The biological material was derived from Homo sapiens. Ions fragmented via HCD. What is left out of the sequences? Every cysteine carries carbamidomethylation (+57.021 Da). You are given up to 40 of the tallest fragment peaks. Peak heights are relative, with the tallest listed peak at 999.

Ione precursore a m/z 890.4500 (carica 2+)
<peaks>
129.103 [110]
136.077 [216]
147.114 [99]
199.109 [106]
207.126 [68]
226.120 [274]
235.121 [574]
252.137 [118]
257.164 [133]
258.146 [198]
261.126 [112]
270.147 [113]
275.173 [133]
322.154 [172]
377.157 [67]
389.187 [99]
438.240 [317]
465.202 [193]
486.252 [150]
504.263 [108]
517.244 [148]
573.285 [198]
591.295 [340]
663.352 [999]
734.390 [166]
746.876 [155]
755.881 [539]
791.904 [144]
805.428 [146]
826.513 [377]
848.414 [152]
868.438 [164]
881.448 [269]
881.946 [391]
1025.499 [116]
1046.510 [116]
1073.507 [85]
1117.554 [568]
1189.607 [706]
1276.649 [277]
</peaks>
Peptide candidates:
1. TPAPHSPWTAAPQYQK (confidence 0.99)
Formula: C82H118N22O23
Error: +6.4 ppm
Share of listed intensity explained: 85%
Backbone bonds with an ion: 10 of 15
Protein match: N-acetylglucosamine-6-sulfatase (GNS, P15586)
Location: 231-246
Species: Homo sapiens
Residues the ladder does not order: T1-P2, P4-H5, P7-T9, P12-Q13
What each peak is: y1-H2O = 129.103 | immonium Y = 136.077 | y1 = 147.114 | b2 = 199.109 | PH-CO internal = 207.126 | PQ internal = 226.120 | PH internal = 235.121 | b3-H2O = 252.137 | y2-H2O = 257.164 | y2-NH3 = 258.146 | b3 = 270.147 | y2 = 275.173 | PHS internal = 322.154 | PQY internal = 389.187 | y3 = 438.240 | b5-H2O = 486.252 | b5 = 504.263 | PQYQ internal = 517.244 | b6-H2O = 573.285 | b6 = 591.295 | y5 = 663.352 | y6 = 734.390 | y13-H2O^2 = 746.876 | y13^2 = 755.881 | y7 = 805.428 | precursor-H2O^2 = 881.448 | precursor-NH3^2 = 881.946 | b10 = 1046.510 | b11 = 1117.554 | y10 = 1189.607 | y11 = 1276.649